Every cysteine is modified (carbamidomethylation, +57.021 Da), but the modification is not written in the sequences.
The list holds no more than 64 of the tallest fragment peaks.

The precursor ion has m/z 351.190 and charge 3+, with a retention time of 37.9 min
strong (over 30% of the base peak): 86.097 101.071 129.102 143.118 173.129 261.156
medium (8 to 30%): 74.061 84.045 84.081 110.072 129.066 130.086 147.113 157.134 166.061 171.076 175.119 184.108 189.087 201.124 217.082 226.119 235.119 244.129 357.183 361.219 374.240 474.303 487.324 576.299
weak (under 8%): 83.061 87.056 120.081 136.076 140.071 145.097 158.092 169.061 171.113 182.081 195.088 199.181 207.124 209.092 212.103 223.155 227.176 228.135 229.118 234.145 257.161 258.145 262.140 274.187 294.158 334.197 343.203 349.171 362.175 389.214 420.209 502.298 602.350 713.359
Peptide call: GALPHGVASDK
Posterior probability: 99%
Lower-ranked matches: none close
Mods: none; Monoisotopic mass: 1050.5458 Da; Intensity explained: 48%; Precursor neutral mass: 1050.548 Da; Order not fixed by the main ion series: G1-A2, L3-P4, G6-V7
Identified fragments: 74.06 is y1(2+); 84.08 is imm. K-NH3; 86.10 is imm. L/I; 101.07 is a2; 110.07 is imm. H; 129.07 is b2; 129.10 is y1-H2O; 130.09 is y1-NH3; 147.11 is y1; 228.14 is internal GVA; 244.13 is y2-H2O; 258.15 is internal VAS; 262.14 is y2; 294.16 is internal HGV; 349.17 is y3; 357.18 is y7(2+); 420.21 is y4; 576.30 is y6; 713.36 is y7

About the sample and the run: Taxonomy: Staphylococcus aureus. Sample details: strain: SA191REV (sequence type 239); material: cells; medium: LB. Cleavage enzyme: trypsin. Run on Q Exactive HF.